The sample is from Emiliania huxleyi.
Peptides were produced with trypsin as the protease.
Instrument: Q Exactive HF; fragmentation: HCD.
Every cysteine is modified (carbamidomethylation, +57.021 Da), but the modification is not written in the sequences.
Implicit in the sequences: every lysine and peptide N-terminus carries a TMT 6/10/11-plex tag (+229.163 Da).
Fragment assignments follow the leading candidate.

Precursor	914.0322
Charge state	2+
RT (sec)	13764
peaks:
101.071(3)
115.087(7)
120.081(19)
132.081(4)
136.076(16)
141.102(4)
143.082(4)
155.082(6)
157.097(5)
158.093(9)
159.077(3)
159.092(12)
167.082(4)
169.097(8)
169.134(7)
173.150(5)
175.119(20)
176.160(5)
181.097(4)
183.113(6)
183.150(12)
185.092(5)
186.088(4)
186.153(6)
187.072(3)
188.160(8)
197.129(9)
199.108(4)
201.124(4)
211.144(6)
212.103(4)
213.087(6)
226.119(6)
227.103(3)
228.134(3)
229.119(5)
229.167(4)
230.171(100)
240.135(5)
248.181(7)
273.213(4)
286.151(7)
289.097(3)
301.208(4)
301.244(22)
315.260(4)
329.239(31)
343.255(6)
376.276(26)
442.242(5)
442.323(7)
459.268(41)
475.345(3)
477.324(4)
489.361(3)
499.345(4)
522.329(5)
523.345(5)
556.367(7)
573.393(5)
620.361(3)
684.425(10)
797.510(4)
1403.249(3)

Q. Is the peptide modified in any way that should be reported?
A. No reportable modification.

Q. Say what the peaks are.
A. Q immonium 101.071, y1-NH3 158.093, y1 175.119, int VGA 228.134, intact tag 230.171, y3-NH3 286.151, a1 301.244, b1 329.239, y5-NH3 442.242, b2 442.323, y5 459.268, b3 556.367, b4 684.425, b5 797.510

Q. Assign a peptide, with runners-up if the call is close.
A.
- VINQILTEIDGVGAR	0.99

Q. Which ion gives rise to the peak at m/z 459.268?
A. The ion y5 accounts for m/z 459.268: the last 5 residues (GVGAR), charge 1+.